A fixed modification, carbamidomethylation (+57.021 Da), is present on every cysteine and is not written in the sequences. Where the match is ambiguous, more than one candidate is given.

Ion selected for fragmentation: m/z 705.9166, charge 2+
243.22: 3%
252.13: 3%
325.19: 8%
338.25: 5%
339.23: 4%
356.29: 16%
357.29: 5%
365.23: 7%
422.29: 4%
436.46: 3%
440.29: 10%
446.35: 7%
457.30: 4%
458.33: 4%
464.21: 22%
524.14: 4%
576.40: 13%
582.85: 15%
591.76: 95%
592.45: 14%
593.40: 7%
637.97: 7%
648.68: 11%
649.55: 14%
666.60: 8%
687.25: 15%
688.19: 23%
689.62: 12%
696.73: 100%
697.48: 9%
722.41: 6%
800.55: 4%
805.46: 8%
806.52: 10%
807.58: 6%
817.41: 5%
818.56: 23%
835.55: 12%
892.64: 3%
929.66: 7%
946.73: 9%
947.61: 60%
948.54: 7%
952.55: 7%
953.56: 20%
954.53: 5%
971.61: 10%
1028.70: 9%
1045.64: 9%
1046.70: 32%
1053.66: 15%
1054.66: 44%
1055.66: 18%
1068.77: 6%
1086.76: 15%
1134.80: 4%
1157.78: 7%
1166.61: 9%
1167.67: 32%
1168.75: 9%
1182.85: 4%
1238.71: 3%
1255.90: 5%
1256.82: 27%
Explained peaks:
ion	m/z
y3 +AVK(+8)	325.19
y4 +D	440.29
y6 +LK(+8)	689.62
y7 +E	818.56
y8 +E	947.61
y9 +V	1046.70
y10 +K(+8)	1182.85
y10^2+	591.76
y11^2+ +D	649.55
b3 +LDK(+8)	365.23
b5 +VE	593.40
b6 +E	722.41
b7 +L	835.55
b8 +K(+8)	971.61
b9 +D	1086.76
b10 +A	1157.78
b11 +V	1256.82
y4-18	422.29
y7-18	800.55
y8-18	929.66
y9-18	1028.70
b4-18	446.35
b8-18	953.56
b9-18	1068.77
b11-18	1238.71
a4	436.46
y5 or b5-17	576.40
p-18^2+	696.73
y8 isotope	948.54
Leading candidate: LDK(+8)VEELK(+8)DAVK(+8) [99%]
Theoretical neutral mass: 1409.8192 Da
Precursor mass error: -0.4 ppm
Intensity explained: 59%
Bond coverage: 11 of 11
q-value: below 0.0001
Protein match: S-adenosylmethionine synthase (metK, A6QHX0)
Protein positions: 386-397
Species: Staphylococcus aureus
Measured neutral mass: 1409.819 Da
Order taken from the database: none

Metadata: Taxon: Staphylococcus aureus subsp. aureus str. Newman. Sample details: strain: Newman; material: cells; medium: chemically defined medium without methionine; treatment: methionine addition after methionine deprivation; dose: 10 mM methionine. Enzymatic digestion was performed using trypsin. Expect fragment mass errors of up to 0.5 m/z.